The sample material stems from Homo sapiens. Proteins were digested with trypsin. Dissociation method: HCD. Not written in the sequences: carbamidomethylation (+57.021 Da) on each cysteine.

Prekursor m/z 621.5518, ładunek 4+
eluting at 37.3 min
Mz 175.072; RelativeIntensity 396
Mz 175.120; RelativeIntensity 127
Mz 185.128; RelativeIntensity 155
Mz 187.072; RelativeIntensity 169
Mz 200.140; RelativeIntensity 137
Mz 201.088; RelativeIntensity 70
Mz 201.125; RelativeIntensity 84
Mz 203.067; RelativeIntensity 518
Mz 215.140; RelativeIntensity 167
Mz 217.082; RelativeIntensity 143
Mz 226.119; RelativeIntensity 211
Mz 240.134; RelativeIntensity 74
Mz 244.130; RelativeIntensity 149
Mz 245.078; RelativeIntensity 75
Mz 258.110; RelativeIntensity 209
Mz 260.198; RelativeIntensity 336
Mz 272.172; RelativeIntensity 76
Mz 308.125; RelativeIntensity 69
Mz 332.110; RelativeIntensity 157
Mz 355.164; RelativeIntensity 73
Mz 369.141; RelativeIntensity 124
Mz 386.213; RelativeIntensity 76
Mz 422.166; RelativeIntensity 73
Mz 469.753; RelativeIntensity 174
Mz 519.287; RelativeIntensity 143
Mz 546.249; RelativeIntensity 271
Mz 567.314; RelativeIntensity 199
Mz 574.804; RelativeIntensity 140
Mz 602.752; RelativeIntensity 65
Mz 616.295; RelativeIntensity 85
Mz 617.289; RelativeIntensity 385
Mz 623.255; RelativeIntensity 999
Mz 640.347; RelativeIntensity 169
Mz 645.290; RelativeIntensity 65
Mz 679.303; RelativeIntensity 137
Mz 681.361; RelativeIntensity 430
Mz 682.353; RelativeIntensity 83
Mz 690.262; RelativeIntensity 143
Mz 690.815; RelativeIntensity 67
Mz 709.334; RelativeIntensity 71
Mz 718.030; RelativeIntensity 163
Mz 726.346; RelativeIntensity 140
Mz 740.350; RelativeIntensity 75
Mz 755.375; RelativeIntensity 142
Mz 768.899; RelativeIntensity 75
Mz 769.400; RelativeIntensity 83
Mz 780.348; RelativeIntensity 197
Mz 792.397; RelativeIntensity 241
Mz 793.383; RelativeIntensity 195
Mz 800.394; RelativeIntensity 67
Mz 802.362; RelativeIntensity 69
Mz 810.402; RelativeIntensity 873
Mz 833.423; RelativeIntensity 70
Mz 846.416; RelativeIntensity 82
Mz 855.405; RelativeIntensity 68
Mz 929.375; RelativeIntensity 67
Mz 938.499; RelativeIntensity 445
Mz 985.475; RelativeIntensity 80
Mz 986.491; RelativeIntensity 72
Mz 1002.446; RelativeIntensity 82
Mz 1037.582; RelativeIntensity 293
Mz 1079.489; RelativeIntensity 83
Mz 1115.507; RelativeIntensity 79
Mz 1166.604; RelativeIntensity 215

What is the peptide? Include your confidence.
  SDEDKDKEGEALEVKENSGYLK 99%

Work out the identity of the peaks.
175.072 (a2), 185.128 (AL internal), 187.072 (EG internal), 201.088 (EA internal), 203.067 (b2), 217.082 (DE-CO internal), 244.130 (DK internal), 245.078 (DE internal), 258.110 (GEA internal), 260.198 (y2), 308.125 (SGY internal), 332.110 (b3), 422.166 (NSGY internal), 469.753 (y8(2+)), 519.287 (y9(2+)), 567.314 (y5), 574.804 (y10-H2O(2+)), 602.752 (b11(2+)), 617.289 (precursor-NH3(4+)), 640.347 (y11(2+)), 681.361 (y6), 690.262 (b6), 718.030 (y19(3+)), 768.899 (y14(2+)), 769.400 (y14(2+) M+1), 792.397 (y7-H2O), 793.383 (y7-NH3), 810.402 (y7), 833.423 (y15(2+)), 929.375 (b8-H2O), 938.499 (y8), 1002.446 (b18(2+)), 1037.582 (y9), 1166.604 (y10)

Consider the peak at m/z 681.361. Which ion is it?
At m/z 681.361: y6, corresponding to the last 6 residues (NSGYLK), charge 1+.

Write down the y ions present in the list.
y2, y5, y6, y7, y8, y9, y10, y11, y14, y15 and y19.